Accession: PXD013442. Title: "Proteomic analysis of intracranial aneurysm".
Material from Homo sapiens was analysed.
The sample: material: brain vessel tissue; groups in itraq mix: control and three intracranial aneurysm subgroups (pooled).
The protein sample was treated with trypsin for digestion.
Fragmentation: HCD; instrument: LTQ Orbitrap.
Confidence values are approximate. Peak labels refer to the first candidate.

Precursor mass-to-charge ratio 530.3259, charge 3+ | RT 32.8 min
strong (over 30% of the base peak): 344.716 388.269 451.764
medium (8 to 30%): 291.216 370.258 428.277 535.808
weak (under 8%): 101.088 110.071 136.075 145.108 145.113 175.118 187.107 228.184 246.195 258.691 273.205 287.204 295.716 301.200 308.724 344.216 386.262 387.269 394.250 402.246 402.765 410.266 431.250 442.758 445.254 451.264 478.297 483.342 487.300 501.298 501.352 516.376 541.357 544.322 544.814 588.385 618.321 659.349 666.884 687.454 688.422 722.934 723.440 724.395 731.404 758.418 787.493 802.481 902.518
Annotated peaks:
187.107	int. VS
258.691	b(2)^2+
273.205	y(1)-H2O
287.204	b(3)^2+
291.216	y(1)
344.716	b(4)^2+
370.258	y(2)-H2O
388.269	y(2)
394.250	b(5)^2+
442.758	b(6)-H2O^2+
445.254	int. K[+144.1021]GD
451.764	b(6)^2+
483.342	y(3)-H2O
501.298	b(7)^2+
501.352	y(3)
516.376	b(2)
535.808	b(8)-H2O^2+
544.322	int. K[+144.1021]GDV
544.814	b(8)^2+
588.385	y(4)
687.454	y(5)
688.422	b(4)
787.493	b(5)
802.481	y(6)
902.518	b(6)
Top candidate: [+144.1021]-VK[+144.1021]GDVDVSLPK[+144.1021] [confident, 99%]
Modified residues: an iTRAQ 4-plex tag on the N-terminus, an iTRAQ 4-plex tag on K2 and an iTRAQ 4-plex tag on K11
Chemical formula: C63[13C]9H125N16[15N]3O20
Calculated monoisotopic mass: 1587.9561 Da
Precursor mass error: -0.2 ppm
Intensity explained: 81%
Backbone bonds with an ion: 9 of 10
Source protein: Neuroblast differentiation-associated protein AHNAK (AHNAK, Q09666)
Stretches of unproven order: V1-K2